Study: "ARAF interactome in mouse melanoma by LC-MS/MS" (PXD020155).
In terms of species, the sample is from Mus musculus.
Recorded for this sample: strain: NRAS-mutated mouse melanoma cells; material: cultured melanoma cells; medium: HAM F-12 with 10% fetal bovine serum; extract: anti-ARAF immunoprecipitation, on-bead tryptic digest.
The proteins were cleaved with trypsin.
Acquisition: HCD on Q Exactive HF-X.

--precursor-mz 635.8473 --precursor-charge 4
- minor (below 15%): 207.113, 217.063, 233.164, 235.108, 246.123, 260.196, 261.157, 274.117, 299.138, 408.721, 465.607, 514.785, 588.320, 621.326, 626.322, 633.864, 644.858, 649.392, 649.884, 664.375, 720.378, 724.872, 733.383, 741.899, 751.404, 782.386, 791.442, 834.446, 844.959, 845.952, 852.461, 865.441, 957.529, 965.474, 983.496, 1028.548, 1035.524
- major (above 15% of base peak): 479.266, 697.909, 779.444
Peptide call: HIVLSGGSTMYPGLPSRLERELK
Conf.: strong, 90%
Chemical formula: C112H186N32O33S
Calculated monoisotopic mass: 2539.3581 Da
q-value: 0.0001
Source protein: Actin-related protein 2 (Actr2, P61161)
Organism: Mus musculus
Measured neutral mass: 2539.360 Da
Ions assigned: 260.196: y(2); 465.607: y(12)+++; 664.375: b(7); 697.909: y(12)++; 751.404: b(8); 779.444: y(13)++; 834.446: b(9)-H2O; 844.959: y(14)++; 852.461: b(9); 965.474: b(10)-H2O; 983.496: b(10)